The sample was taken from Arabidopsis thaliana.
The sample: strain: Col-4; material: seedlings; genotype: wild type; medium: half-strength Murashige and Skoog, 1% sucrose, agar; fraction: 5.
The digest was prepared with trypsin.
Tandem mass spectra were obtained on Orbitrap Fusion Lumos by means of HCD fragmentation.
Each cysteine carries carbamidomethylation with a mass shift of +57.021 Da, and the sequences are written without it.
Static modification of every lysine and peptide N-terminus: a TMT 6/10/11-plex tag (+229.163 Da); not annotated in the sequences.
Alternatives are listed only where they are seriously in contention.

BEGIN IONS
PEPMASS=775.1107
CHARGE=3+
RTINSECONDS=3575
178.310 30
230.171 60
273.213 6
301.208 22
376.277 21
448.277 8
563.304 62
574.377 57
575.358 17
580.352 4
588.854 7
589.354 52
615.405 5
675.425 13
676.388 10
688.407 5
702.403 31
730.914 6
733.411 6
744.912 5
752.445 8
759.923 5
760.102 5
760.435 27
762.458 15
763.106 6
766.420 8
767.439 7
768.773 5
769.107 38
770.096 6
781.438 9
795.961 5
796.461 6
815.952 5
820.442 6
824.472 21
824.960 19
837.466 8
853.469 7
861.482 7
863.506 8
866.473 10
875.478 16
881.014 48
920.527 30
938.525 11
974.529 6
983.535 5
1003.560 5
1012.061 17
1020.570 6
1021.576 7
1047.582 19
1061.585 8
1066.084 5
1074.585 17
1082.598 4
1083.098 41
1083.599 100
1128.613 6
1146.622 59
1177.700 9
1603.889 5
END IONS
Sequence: AFDLGSKPEGTSTPTK (prob. 0.99)
Calculated monoisotopic mass: 2322.3040 Da; Error: +2.7 ppm; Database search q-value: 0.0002; Order not fixed by the main ion series: P8-E9, P14-T15
Fragment assignments: b3 563.304, whole tag 230.171, y9 1146.622, y3 574.377, b7++ 589.354, y13++ 881.014, precursor-H2O+++ 769.107, b9++ 702.403, y7 920.527, b1 301.208, y12++ 824.472, y1 376.277, b12++ 824.960, y15++ 1012.061, b13++ 875.478, y5 762.458, y4 675.425, y14++ 938.525, b4 676.388, b13-H2O++ 866.473, b11++ 781.438, b7 1177.700, b2 448.277, y10++ 752.445, y6 863.506, b10++ 730.914, b6 820.442, a1 273.213, y11++ iso1 796.461, b5 733.411, b15++ 974.529, y9-H2O 1128.613, y11++ 795.961, b12-H2O++ 815.952, internal LGSK 615.405, b7-H2O++ 580.352